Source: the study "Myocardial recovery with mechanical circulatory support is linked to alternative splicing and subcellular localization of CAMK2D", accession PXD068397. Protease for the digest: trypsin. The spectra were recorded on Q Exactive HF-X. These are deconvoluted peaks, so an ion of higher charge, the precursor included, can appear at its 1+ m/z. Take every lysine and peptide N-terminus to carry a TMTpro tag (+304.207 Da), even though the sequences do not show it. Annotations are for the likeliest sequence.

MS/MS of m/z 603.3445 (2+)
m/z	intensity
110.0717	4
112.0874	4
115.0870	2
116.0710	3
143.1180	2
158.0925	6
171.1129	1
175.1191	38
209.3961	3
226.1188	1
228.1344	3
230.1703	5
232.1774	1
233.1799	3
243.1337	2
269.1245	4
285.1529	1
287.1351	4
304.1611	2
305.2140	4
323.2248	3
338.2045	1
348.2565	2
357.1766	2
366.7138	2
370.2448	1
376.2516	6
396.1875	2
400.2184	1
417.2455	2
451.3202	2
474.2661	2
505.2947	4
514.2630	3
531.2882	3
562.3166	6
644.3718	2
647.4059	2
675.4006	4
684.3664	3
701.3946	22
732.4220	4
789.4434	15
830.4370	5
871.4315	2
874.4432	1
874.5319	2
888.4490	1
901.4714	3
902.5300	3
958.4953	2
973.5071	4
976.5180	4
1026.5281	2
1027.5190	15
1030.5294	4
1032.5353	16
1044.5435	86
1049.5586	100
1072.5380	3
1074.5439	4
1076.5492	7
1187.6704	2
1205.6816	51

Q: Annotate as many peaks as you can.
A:
175.1191  y1
304.1611  y2
417.2455  y3
474.2661  y4
531.2882  y5
644.3718  y6
701.3946  y7
830.4370  y8
376.2516  b1
505.2947  b2
562.3166  b3
675.4006  b4
732.4220  b5
789.4434  b6
902.5300  b7
158.0925  y1-NH3
287.1351  y2-NH3
400.2184  y3-NH3
514.2630  y5-NH3
684.3664  y7-NH3
348.2565  a1
647.4059  a4
874.5319  a7
1205.6816  parent
228.1344  GLG internal
357.1766  EGLG internal
112.0874  imm R-NH3
305.2140  tag ion

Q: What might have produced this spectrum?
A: AEGLGGLER
Probability: 99%

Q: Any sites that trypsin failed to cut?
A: Zero missed sites.